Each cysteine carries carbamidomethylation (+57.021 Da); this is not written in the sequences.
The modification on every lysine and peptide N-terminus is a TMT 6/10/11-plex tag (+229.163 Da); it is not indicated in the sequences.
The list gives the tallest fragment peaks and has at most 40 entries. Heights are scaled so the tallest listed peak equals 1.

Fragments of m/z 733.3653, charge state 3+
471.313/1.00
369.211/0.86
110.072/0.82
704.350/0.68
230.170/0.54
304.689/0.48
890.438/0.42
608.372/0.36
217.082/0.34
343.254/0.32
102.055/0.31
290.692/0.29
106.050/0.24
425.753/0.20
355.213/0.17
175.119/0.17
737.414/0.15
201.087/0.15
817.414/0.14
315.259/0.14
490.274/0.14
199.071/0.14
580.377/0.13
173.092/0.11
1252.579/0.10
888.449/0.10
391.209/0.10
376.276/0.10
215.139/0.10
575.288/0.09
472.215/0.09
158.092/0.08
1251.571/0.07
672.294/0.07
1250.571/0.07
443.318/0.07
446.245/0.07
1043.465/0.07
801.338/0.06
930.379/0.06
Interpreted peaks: 106.050 [y1 +S] | 343.254 [b1 +I] | 471.313 [b2 +Q] | 608.372 [b3 +H] | 304.689 [b3 2+] | 737.414 [b4 +E] | 369.211 [b4 2+] | 425.753 [b5 2+ +L] | 490.274 [b6 2+ +E] | 217.082 [y2-H2O] | 315.259 [a1] | 443.318 [a2] | 580.377 [a3] | 173.092 [int(EA-CO)] | 201.087 [int(EA)] | 472.215 [int(ERAD)] | 102.055 [imm. E] | 110.072 [imm. H] | 230.170 [whole tag]
Candidate sequences:
* IQHELEEAEERADIAES (50%)
* LQHELEEAEERADIAES (50%)
Leucine and isoleucine cannot be told apart here.
Precursor neutral mass: 2197.074 Da

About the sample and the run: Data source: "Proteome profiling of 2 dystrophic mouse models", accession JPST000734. The sample originates from Mus musculus. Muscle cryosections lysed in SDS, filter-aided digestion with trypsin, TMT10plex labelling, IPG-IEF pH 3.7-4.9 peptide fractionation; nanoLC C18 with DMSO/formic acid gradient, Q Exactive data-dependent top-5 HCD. Recorded for this sample: strain: C57BL/6 background; material: tibialis anterior muscle; health: mixed: healthy and Duchenne muscular dystrophy models; time: 16 weeks of age; multiplexed genotypes: wild type, mdx, mdx52 (3 mice each); fraction: IEF fraction 20. The digest was prepared with trypsin. Spectra from Q Exactive, fragmentation method HCD.